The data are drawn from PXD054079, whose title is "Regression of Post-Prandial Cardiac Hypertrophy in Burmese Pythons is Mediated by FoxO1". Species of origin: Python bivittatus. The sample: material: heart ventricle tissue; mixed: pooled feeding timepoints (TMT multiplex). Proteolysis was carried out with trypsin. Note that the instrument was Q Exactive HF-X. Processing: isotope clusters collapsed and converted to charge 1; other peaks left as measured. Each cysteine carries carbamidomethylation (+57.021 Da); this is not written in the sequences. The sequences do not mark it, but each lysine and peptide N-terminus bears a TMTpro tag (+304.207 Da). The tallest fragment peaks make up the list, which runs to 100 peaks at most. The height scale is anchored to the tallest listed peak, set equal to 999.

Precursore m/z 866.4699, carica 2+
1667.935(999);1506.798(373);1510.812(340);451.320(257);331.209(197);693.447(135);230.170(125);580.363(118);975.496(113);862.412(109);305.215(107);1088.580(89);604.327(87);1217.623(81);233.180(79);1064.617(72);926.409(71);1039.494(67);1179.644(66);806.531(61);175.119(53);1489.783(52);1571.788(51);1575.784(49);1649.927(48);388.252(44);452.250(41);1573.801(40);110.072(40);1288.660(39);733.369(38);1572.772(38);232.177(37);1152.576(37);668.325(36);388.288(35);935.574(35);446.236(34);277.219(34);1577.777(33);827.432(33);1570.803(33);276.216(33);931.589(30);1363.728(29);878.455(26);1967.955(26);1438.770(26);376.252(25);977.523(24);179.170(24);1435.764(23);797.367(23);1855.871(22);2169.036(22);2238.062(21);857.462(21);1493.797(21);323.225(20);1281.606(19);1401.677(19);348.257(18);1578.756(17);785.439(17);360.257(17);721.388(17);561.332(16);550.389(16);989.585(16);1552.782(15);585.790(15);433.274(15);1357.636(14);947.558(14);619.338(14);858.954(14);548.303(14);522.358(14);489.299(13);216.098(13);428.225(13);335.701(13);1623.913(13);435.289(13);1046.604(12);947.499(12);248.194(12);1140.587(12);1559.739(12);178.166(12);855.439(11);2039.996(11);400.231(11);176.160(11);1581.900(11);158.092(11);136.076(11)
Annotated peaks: 451.320 is y1, 580.363 is y2, 693.447 is y3, 806.531 is y4, 935.574 is y5, 1064.617 is y6, 1179.644 is y7, 452.250 is b1, 668.325 is b3, 797.367 is b4, 926.409 is b5, 1039.494 is b6, 1152.576 is b7, 1046.604 is y6-H2O, 489.299 is b2-CH4SO, 604.327 is b3-CH4SO, 733.369 is b4-CH4SO, 862.412 is b5-CH4SO, 975.496 is b6-CH4SO, 1088.580 is b7-CH4SO, 1217.623 is b8-CH4SO, 857.462 is parent-H2O^2+, 305.215 is intact tag
Sequence: M[+15.9949]TDEEILEK, 99%
Molecular formula: C62[13C]14H128N12[15N]4O26S
Error: -0.3 ppm
Share of listed intensity explained: 31%
Bond coverage: 8 of 8